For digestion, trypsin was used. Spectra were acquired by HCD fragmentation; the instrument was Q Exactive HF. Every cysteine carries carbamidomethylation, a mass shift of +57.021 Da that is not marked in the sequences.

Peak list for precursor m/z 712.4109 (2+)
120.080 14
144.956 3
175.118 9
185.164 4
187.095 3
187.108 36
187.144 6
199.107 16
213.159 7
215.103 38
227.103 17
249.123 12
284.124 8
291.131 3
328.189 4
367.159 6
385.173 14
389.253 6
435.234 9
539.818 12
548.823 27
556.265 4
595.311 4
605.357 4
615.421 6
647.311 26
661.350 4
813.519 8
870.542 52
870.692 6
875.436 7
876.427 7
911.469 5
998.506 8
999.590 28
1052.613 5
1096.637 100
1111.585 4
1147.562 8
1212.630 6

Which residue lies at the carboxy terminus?
The residue is arginine (R).

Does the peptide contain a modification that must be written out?
Negative.

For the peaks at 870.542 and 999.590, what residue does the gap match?
The spacing comes out at 129.048. That corresponds to glutamate (E), residue mass 129.043.

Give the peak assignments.
175.118,y1 +R
389.253,y3 +TI
615.421,y5 +LI
813.519,y7 +TP
870.542,y8 +G
999.590,y9 +E
1096.637,y10 +P
548.823,y10(2+)
605.357,y11(2+) +L
215.103,b2 +DV
328.189,b3 +L
539.818,y10-H2O(2+)
187.108,a2
185.164,int(VL-CO)
199.107,int(TP)
213.159,int(VL)
227.103,int(PE)
284.124,int(PEG)
385.173,int(PEGT)
595.311,int(PEGTPL)

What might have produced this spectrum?
DVLPEGTPLITIR
Est. probability: 99%

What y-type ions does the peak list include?
y1, y3, y5, y7, y8, y9, y10 and y11.

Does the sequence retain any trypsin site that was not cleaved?
Zero.

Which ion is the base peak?
Assignment for m/z 1096.637: y10, i.e. the last 10 residues (PEGTPLITIR), charge 1+.